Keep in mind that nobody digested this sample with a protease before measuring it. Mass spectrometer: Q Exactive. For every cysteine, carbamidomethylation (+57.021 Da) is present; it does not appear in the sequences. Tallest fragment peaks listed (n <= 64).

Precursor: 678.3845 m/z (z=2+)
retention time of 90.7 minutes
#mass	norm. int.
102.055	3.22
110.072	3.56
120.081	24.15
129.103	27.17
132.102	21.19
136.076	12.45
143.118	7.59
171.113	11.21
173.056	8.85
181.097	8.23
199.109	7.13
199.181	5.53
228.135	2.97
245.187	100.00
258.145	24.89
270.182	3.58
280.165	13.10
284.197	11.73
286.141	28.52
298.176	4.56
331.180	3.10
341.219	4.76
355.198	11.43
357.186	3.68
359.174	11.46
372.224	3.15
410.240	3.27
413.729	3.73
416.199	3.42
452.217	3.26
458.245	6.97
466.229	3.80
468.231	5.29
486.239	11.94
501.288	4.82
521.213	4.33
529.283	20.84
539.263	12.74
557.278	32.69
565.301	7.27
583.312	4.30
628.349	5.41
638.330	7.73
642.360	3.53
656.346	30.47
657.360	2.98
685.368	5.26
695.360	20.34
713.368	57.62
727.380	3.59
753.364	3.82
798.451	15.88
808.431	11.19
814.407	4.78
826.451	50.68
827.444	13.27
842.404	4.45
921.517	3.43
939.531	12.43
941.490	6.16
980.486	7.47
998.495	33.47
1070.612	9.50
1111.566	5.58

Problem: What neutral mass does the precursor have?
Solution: Multiplying (m/z − 1.00728) by 2 gives a neutral mass of 1354.754 Da.

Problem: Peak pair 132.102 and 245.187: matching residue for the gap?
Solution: Delta = 113.085; match: leucine or isoleucine (L/I) (residue mass 113.084).

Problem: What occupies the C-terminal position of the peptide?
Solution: Leucine or isoleucine (L/I)

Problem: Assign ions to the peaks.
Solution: 132.102 is y1; 245.187 is y2; 1070.612 is y11; 173.056 is b2; 286.141 is b3; 583.312 is b6; 842.404 is b9; 941.490 is b10; 998.495 is b11; 1111.566 is b12; 466.229 is b5-H2O; 565.301 is b6-H2O; 753.364 is b8-H2O; 980.486 is b11-H2O; 258.145 is a3; 228.135 is int AVG; 270.182 is int VGI; 280.165 is int PTV-H2O; 284.197 is int GIL; 298.176 is int PTV; 341.219 is int AVGI; 355.198 is int PTVG; 359.174 is int VGMA; 486.239 is int PTVGM; 557.278 is int PTVGMA

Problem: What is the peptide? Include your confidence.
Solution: DGIPTVGMAVGILL
Est. probability: 99%